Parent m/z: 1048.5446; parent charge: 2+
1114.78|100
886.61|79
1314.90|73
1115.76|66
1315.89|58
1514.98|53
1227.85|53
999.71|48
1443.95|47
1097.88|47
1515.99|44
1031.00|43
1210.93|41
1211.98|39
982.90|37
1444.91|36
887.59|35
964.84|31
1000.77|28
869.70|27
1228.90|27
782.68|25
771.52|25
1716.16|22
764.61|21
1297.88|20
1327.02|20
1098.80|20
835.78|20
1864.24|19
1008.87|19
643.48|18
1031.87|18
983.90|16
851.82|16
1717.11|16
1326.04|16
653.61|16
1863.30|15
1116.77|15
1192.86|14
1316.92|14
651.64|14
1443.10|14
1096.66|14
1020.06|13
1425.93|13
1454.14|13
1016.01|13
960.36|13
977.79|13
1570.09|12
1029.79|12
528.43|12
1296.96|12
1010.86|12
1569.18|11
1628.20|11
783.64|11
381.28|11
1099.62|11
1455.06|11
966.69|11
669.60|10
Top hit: ILELLAESLDLDQDFFSK, almost certain, 99%
Monoisotopic mass: 2095.0725 Da; Intensity explained: 81%; Precursor neutral mass: 2095.075 Da
Assigned peaks: 1114.78 = y9 | 886.61 = y7 | 1314.90 = y11 | 1115.76 = y9 isotope | 1315.89 = y11 isotope | 1514.98 = y13 | 1227.85 = y10 | 999.71 = y8 | 1443.95 = y12 | 1097.88 = b10 | 1515.99 = y13 isotope | 1210.93 = b11 | 1211.98 = b11 isotope | 982.90 = b9 | 1444.91 = y12 isotope | 887.59 = y7 isotope | 964.84 = b9-H2O | 1000.77 = y8 isotope | 869.70 = b8 | 1228.90 = y10 isotope | 782.68 = b7 | 771.52 = y6 | 1716.16 = b15 | 764.61 = b7-H2O | 1297.88 = y11-NH3 | 1098.80 = b10 isotope | 1864.24 = b16 isotope | 643.48 = y5 | 983.90 = b9 isotope | 851.82 = b8-H2O | 1717.11 = b15 isotope | 1326.04 = b12 | 653.61 = b6 | 1863.30 = b16 | 1192.86 = b11-H2O | 1096.66 = y9-H2O | 1425.93 = y12-H2O | 1454.14 = b13 | 1570.09 = b14 isotope | 528.43 = y4 | 1569.18 = b14 | 783.64 = b7 isotope | 1455.06 = b13 isotope

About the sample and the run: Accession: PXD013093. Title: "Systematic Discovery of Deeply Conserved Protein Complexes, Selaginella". Species of origin: Selaginella moellendorffii. Protease: trypsin. Acquisition was done on Orbitrap Fusion Lumos. MS2 resolution: low (0.5 m/z tolerance).